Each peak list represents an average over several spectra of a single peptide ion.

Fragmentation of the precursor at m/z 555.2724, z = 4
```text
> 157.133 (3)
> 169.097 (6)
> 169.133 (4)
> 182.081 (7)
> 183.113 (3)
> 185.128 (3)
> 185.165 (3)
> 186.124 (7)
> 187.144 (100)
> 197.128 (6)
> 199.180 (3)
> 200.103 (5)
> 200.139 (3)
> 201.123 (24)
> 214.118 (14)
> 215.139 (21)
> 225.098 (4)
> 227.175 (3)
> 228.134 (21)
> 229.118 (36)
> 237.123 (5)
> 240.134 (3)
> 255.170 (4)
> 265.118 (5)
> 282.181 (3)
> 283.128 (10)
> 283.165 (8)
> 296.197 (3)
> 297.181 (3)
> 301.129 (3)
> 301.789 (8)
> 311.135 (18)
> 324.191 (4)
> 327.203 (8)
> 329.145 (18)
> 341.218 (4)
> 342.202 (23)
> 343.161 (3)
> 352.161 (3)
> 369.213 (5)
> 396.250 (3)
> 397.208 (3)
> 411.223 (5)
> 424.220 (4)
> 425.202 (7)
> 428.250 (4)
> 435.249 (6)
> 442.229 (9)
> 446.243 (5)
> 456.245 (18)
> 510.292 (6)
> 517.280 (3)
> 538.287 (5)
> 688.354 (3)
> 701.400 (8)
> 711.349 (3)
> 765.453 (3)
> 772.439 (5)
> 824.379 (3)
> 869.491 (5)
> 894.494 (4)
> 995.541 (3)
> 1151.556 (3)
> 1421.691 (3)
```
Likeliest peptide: TLAAQFNRPGHDIVDHYTY (60%)
Peak labels: a2 at 187.144 | b2 at 215.139 | y2 at 283.128 | y1 at 182.081 | b2-H2O at 197.128 | y2-H2O at 265.118 | internal VDH at 352.161

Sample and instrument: Source species: Escherichia coli. Fragmented by HCD.